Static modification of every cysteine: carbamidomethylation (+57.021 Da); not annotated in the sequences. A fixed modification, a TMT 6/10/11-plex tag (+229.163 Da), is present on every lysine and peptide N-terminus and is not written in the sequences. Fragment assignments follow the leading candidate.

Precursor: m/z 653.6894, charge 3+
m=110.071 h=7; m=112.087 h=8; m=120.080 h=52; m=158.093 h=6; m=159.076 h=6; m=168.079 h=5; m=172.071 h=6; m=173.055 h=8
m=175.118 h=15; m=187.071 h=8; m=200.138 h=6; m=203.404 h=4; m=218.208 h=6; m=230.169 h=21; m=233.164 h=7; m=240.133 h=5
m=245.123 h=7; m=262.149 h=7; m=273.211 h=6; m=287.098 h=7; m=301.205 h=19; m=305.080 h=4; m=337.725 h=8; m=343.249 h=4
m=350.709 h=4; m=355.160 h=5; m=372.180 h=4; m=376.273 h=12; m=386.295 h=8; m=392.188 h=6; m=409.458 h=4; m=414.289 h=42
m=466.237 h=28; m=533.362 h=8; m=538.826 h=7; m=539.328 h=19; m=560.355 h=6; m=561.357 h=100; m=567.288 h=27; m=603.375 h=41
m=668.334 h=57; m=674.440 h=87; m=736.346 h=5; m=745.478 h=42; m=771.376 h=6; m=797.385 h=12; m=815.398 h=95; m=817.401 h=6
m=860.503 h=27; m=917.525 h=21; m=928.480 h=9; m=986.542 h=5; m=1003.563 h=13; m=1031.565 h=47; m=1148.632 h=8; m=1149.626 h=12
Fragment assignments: y1 at 175.118, y2 at 262.149, y4 at 466.237, y5 at 567.288, y6 at 668.334, y7 at 815.398, y8 at 928.480, b1 at 301.205, b2 at 414.289, b3 at 561.357, b4 at 674.440, b5 at 745.478, b6 at 860.503, b7 at 917.525, b8 at 1031.565, y1-NH3 at 158.093, y2-NH3 at 245.123, y3-NH3 at 392.188, y7-H2O at 797.385, a1 at 273.211, a2 at 386.295, a3 at 533.362, int(TG) at 159.076, int(GN) at 172.071, int(DG) at 173.055, int(AD) at 187.071, int(DGN) at 287.098, Imm-R-NH3 at 112.087, Imm-F at 120.080, cleaved tag at 230.169
Candidate: AIFLADGNIFTTGFSR, firm
PTMs: only the fixed ones
Error: -0.0 ppm
Backbone bonds with an ion: 14 of 15

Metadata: Material from Gallus gallus was analysed. Experimental condition: strain: specific-pathogen-free chicken; material: bursa of Fabricius; fraction: 8. Peptides were produced with trypsin as the protease. Recorded with HCD fragmentation (instrument: Q Exactive Plus).